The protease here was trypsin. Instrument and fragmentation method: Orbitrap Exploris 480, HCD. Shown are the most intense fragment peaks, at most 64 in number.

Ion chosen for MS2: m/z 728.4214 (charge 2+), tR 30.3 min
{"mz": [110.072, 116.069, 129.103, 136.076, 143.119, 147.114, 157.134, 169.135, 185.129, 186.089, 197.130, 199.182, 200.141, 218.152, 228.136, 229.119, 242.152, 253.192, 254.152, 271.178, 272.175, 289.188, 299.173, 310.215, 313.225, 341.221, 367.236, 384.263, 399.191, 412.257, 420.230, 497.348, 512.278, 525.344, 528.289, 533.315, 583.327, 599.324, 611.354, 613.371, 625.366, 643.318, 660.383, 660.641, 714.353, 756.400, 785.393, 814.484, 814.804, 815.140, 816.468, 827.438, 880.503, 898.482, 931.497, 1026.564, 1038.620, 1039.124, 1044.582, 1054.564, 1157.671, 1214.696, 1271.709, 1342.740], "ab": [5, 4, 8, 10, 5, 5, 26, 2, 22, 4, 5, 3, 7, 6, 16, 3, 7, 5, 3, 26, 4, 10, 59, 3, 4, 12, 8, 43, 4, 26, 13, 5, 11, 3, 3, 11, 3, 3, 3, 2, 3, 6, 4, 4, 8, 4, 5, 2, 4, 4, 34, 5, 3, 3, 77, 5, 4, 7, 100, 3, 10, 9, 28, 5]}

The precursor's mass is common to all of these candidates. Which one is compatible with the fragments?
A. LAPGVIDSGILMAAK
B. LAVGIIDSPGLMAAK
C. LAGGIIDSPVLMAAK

C, that is, LAGGIIDSPVLMAAK. b and y ion matches: 8 for A, 9 for B and 17 for C.

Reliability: 99%
What each peak is: y(1) (147.114); y(2) (218.152); y(3) (289.188); y(4) (420.230); y(5) (533.315); y(8) (816.468); y(9) (931.497); y(10) (1044.582); y(11) (1157.671); y(12) (1214.696); y(13) (1271.709); y(14) (1342.740); b(2) (185.129); b(3) (242.152); b(4) (299.173); b(5) (412.257); b(6) (525.344); y(1)-18 (129.103); y(2)-18 (200.141); y(3)-18 (271.178); y(10)-18 (1026.564); a(2) (157.134); a(5) (384.263); a(6) (497.348); int(PV-28) (169.135); int(AGG) (186.089); int(PV) (197.130); int(GGI) (228.136); int(ID) (229.119); int(PVL) (310.215); int(GGII) (341.221); int(DSPV) (399.191); int(PVLMAA) (583.327)